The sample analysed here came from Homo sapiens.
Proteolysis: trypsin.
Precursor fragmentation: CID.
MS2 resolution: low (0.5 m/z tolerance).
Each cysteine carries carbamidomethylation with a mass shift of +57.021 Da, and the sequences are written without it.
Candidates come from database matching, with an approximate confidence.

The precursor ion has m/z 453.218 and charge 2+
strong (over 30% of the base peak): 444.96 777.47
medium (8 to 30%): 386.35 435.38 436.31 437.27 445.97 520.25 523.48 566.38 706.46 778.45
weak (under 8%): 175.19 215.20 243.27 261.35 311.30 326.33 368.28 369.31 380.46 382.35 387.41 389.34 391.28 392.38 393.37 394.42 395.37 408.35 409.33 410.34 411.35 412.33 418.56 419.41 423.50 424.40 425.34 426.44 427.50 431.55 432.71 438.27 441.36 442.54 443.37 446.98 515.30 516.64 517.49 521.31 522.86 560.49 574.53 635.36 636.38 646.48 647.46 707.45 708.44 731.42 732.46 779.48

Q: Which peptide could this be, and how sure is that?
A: KAADEDEK
ID confidence: 90%

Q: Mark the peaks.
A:
a3+ 243.27
b4-H2O+ 368.28
b4-NH3+ 369.31
b4+ 386.35
b4+ iso1 387.41
y3+ 391.28
b5+ 515.30
y4+ 520.25
y4+ iso1 521.31
y5+ 635.36
y5+ iso1 636.38
y6+ 706.46
y6+ iso1 707.45
y7+ 777.47
y7+ iso1 778.45

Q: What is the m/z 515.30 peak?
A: Peak at m/z 515.30, assigned b5+: the first 5 residues (KAADE), charge 1+.

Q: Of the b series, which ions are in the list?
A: b4 and b5.